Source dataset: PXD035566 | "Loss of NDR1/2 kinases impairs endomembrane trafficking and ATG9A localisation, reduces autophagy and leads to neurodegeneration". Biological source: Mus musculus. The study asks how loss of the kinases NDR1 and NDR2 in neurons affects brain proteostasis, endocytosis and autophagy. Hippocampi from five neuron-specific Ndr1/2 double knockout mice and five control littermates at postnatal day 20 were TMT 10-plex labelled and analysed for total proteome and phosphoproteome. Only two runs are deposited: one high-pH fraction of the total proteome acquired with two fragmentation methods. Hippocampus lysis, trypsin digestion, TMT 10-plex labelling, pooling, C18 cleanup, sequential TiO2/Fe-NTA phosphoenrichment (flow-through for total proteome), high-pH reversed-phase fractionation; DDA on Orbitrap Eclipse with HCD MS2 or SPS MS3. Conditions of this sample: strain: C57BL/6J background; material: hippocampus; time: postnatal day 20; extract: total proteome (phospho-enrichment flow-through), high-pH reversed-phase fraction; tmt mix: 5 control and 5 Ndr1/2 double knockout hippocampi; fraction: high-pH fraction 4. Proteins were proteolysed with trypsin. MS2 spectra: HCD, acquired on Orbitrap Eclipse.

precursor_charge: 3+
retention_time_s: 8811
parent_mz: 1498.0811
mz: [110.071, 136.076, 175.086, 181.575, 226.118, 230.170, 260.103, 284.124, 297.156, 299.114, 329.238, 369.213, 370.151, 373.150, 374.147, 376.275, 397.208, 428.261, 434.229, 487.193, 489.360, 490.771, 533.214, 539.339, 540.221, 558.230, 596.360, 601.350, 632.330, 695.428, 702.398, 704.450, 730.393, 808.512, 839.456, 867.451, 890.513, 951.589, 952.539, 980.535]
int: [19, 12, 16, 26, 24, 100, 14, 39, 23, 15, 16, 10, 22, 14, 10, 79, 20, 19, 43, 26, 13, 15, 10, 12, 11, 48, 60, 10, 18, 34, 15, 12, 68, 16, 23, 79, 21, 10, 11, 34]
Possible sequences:
1. [+229.1629]-VTNGEHLPADLLSLSSSEPQAMC[+57.0215]YIETSNLDGETNLK[+229.1629] | 90%
Molecular formula: C186[13C]8H313N47[15N]2O68S2 | Theoretical neutral mass: 4491.2191 Da | Error: +0.5 ppm | Explained intensity: 65% | Bonds covered: 10 of 36 | Taxon: Mus musculus | Stretches of unproven order: T2-G4, P8-D10, L11-D31, G32-E33, T34-N35
Assignments: 376.275 -> y1+ | 489.360 -> y2+ | 704.450 -> y4+ | 890.513 -> y6+ | 329.238 -> b1+ | 601.350 -> b4+ | 730.393 -> b5+ | 867.451 -> b6+ | 434.229 -> b6++ | 980.535 -> b7+ | 490.771 -> b7++ | 632.330 -> b10++ | 702.398 -> a5+ | 839.456 -> a6+ | 952.539 -> a7+ | 226.118 -> int PQ | 284.124 -> int PAD | 297.156 -> int PQA | 397.208 -> int LPAD | 110.071 -> imm H | 136.076 -> imm Y | 230.170 -> tag ion